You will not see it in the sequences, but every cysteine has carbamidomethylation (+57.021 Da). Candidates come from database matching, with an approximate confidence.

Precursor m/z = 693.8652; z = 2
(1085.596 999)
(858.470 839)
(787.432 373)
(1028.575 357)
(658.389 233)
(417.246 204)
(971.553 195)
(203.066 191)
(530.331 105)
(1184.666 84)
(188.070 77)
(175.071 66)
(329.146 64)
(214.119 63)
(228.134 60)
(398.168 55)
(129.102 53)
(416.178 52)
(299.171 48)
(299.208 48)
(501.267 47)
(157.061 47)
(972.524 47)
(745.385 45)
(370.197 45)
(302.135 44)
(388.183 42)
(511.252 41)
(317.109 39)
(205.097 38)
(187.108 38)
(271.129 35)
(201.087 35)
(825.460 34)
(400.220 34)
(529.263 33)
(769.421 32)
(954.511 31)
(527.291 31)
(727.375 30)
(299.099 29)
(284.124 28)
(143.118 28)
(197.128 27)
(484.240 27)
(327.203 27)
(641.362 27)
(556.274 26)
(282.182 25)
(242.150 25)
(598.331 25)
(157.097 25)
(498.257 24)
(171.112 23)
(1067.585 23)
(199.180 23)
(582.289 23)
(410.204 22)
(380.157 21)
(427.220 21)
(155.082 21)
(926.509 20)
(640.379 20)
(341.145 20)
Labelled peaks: int. VG-CO 129.102 | int. GL-CO 143.118 | int. VG 157.097 | int. GL 171.112 | a2 175.071 | int. AE 201.087 | b2 203.066 | int. VGG 214.119 | int. GGL 228.134 | int. QI 242.150 | b3-H2O 284.124 | int. GGLA 299.171 | b3 302.135 | int. VGGL 327.203 | int. AEQ 329.146 | b4-H2O 341.145 | a5 388.183 | b5-H2O 398.168 | y3-NH3 400.220 | b5 416.178 | y3 417.246 | a6 501.267 | b6-H2O 511.252 | int. EQIR 527.291 | b6 529.263 | y4 530.331 | b7-H2O 582.289 | y5-H2O 640.379 | y5-NH3 641.362 | y5 658.389 | y6-H2O 769.421 | y6 787.432 | y7 858.470 | y8 971.553 | y9 1028.575 | y10-H2O 1067.585 | y10 1085.596 | y11 1184.666
Possible peptides:
1. SDVGGLAEQIREL 0.99
Formula: C58H99N17O22 | Precursor error: +0.6 ppm | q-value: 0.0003 | From protein: Probable 26S proteasome regulatory subunit 10B (rpt-4, O17071) | Protein positions: 150-162 | Species: Caenorhabditis elegans | Precursor neutral mass: 1385.716 Da

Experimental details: Sample species: Caenorhabditis elegans. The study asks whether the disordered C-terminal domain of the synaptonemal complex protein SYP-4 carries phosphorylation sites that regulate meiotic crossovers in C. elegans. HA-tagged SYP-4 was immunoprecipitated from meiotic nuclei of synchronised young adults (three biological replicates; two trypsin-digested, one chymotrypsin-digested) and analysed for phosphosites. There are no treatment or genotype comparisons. Proteolytic enzyme: chymotrypsin.